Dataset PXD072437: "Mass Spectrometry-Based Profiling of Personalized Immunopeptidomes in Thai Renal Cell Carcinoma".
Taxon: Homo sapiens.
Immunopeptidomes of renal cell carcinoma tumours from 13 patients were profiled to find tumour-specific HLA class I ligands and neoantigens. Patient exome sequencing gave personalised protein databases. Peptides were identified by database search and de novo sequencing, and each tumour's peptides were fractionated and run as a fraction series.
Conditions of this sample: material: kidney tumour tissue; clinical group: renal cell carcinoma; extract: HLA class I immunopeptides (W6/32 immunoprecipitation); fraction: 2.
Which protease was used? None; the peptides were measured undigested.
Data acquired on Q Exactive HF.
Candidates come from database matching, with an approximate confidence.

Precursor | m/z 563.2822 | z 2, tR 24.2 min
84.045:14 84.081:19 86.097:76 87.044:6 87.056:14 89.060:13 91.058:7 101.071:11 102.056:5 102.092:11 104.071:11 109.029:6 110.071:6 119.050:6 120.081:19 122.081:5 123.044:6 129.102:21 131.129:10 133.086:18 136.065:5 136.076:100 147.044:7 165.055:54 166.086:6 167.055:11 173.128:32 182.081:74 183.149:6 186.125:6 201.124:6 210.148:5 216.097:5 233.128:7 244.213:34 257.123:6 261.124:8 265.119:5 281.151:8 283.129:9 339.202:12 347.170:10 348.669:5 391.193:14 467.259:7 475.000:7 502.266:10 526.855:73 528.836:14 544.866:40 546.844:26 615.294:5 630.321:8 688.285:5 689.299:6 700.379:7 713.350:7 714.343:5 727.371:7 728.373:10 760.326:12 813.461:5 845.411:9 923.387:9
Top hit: YPLQQTNVY
Conf.: 95%
Precursor mass error: -0.3 ppm
From protein: Semaphorin-5B (SEMA5B, Q9P283)
Order not fixed by the main ion series: Y1-P2, L3-Q4, T6-N7
Peak assignments: imm(Q-17) (84.045); imm(L/I) (86.097); imm(N) (87.056); imm(Q) (101.071); imm(Y) (136.076); y1 (182.081); a2 (233.128); b2 (261.124); y2 (281.151); internal PLQ (339.202); internal PLQQ (467.259); b4 (502.266); b5 (630.321); b6-18 (713.350); b6-17 (714.343); b7 (845.411)